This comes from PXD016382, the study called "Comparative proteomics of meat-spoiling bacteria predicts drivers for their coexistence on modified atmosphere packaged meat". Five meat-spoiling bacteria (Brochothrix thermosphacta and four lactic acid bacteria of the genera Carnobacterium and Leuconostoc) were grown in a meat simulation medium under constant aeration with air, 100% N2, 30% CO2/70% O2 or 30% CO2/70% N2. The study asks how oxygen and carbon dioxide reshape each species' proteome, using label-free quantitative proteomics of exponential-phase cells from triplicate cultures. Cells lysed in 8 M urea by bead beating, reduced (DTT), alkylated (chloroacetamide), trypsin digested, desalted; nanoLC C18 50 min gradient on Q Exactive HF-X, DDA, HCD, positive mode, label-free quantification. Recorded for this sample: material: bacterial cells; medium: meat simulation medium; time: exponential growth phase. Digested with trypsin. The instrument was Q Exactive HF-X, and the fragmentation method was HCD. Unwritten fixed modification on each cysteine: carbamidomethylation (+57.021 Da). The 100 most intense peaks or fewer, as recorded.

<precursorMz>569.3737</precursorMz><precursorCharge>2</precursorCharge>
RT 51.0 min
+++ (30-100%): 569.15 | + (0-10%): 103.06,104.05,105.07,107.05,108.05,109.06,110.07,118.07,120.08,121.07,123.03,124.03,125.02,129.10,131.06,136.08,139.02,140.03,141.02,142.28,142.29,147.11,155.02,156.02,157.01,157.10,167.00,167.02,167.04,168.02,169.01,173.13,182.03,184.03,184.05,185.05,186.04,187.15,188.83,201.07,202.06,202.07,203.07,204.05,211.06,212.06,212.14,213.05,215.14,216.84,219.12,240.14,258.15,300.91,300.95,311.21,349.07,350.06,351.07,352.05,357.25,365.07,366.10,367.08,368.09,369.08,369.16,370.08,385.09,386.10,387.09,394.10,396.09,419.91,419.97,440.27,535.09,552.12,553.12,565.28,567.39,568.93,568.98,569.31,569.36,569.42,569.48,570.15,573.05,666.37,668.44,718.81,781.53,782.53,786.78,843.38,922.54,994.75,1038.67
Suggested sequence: VGTVITPIPLK - high
Molecular formula: C54H96N12O14; Calculated mass: 1136.7169 Da; Precursor error: +14.0 ppm; Explained intensity: 1%; Bonds covered: 8 of 10; Measured neutral mass: 1136.733 Da
Ion assignments: y1 (147.11), y3 (357.25), y5 (567.39), y6 (668.44), y7 (781.53), y10 (1038.67), b2 (157.10), b3 (258.15), b3-H2O (240.14), a2 (129.10), y7 13C (782.53)